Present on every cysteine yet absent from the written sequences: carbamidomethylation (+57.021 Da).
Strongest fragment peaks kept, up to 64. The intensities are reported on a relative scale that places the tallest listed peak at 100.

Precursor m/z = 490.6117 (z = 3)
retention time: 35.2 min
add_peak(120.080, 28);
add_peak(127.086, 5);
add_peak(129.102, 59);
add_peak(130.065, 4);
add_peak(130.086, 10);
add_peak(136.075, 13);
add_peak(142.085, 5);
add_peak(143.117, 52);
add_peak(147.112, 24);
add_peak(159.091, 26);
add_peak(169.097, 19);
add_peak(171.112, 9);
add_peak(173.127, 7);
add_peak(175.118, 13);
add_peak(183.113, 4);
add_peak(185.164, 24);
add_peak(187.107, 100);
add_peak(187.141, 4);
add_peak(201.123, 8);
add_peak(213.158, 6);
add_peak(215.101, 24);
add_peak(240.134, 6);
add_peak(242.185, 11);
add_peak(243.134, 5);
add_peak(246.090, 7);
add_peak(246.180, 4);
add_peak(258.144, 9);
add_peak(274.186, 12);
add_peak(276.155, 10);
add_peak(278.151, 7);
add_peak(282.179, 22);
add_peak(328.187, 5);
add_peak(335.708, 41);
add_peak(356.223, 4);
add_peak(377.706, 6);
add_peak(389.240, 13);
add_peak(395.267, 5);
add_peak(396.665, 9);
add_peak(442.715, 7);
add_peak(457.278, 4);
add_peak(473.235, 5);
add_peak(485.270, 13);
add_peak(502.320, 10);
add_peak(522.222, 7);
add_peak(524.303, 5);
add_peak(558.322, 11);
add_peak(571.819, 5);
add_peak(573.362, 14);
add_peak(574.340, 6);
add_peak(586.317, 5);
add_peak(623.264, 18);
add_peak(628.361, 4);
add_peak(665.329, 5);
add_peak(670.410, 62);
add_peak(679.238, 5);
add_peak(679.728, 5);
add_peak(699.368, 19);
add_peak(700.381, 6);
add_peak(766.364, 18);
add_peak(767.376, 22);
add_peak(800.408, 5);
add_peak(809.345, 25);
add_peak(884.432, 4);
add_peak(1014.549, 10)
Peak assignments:
mz,ion
129.10,y1-H2O
130.07,y2-NH3 2+
130.09,y1-NH3
147.11,y1
169.10,int. PA
185.16,int. VL-CO
187.11,a2
213.16,int. VL
215.10,b2
242.19,int. LK
243.13,int. LE
258.14,y2-H2O
276.16,y2
282.18,int. PAI
328.19,b3
335.71,y6 2+
389.24,y3
473.24,int. KNET
485.27,int. LKNE
502.32,y4
524.30,int. PAILE
571.82,y10 2+
573.36,y5
628.36,y11 2+
670.41,y6
699.37,b6
800.41,b7
1014.55,y9
Proposed peptides: {"DVLKNETPAILEK": "secure, 99%"}
PTMs: none
Precursor error: -0.3 ppm
Explained intensity: 58%

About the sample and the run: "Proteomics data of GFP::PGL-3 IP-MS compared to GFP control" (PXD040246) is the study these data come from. Material from Caenorhabditis elegans was analysed. Embryo extracts incubated with GFP-Trap beads, washed, boiled in SDS buffer, SDS-PAGE and in-gel digestion; nanoLC (C18, 73-min gradient) on Orbitrap Exploris 480 with FAIMS Pro (CV -45/-65), DDA, label-free quantification. Recorded for this sample: material: embryos; treatment: heat stress (26 °C); extract: GFP-Trap immunoprecipitation. Digestion enzyme: trypsin. The fragmentation method was HCD, and the measurements were made on Orbitrap Exploris 480.